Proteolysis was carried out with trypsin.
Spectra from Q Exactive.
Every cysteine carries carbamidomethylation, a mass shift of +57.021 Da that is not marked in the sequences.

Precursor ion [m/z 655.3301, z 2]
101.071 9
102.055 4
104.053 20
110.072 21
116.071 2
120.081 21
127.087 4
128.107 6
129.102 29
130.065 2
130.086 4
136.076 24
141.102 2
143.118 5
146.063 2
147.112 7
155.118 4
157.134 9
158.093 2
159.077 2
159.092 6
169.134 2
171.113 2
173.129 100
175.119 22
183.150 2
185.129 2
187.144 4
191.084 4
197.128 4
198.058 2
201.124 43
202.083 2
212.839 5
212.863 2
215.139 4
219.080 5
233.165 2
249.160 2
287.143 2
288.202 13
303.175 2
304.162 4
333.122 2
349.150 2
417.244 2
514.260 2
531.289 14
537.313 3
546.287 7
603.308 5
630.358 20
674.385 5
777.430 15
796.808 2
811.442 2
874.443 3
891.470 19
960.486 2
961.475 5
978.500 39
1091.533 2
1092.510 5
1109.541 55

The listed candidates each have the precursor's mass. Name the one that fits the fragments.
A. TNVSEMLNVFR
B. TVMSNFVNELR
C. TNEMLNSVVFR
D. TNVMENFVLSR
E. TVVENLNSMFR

Answer: B
Looking at matched b and y ions, we get 1 for A, 10 for B, 1 for C, 1 for D and 3 for E.

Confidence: 99%
What each peak is:
  175.119 y1
  288.202 y2
  417.244 y3
  531.289 y4
  630.358 y5
  777.430 y6
  891.470 y7
  978.500 y8
  1109.541 y9
  201.124 b2
  158.093 y1-NH3
  514.260 y4-NH3
  874.443 y7-NH3
  960.486 y8-H2O
  961.475 y8-NH3
  1091.533 y9-H2O
  1092.510 y9-NH3
  173.129 a2
  191.084 int. MS-CO
  202.083 int. SN
  219.080 int. MS
  333.122 int. MSN
  349.150 int. SNF
  102.055 imm. E
  104.053 imm. M
  120.081 imm. F